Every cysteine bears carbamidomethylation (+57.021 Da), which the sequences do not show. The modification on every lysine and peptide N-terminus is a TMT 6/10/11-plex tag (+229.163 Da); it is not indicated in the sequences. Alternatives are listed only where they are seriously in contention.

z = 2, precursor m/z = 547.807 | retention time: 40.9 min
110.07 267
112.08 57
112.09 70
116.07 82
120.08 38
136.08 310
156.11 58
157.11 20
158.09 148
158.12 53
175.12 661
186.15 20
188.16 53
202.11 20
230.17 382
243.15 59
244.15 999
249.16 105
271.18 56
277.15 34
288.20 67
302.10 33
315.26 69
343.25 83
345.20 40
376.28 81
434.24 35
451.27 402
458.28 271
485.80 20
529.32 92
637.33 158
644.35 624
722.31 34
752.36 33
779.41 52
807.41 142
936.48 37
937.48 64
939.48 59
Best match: LDADYLR [0.99]
Backbone bonds with an ion: 6 of 6
From protein: Arf-GAP with Rho-GAP domain, ANK repeat and PH domain-containing protein 1 (Arap1, Q4LDD4)
Residues: 354-360
Fragment annotation: 175.12 y1 | 288.20 y2 | 451.27 y3 | 637.33 y5 | 752.36 y6 | 343.25 b1 | 458.28 b2 | 529.32 b3 | 644.35 b4 | 807.41 b5 | 157.11 y1-H2O | 158.09 y1-NH3 | 271.18 y2-NH3 | 434.24 y3-NH3 | 315.26 a1 | 779.41 a5 | 249.16 internal YL-CO | 277.15 internal YL | 302.10 internal DAD | 112.09 immonium R-NH3 | 136.08 immonium Y | 230.17 tag ion

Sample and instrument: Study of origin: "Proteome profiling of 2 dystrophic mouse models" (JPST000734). Sample organism: Mus musculus. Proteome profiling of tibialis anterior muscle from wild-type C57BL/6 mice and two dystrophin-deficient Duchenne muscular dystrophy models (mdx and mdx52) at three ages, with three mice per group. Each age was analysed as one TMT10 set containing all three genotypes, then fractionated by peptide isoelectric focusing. Protein digestion was performed with trypsin. The instrument was Q Exactive, and the fragmentation method was HCD.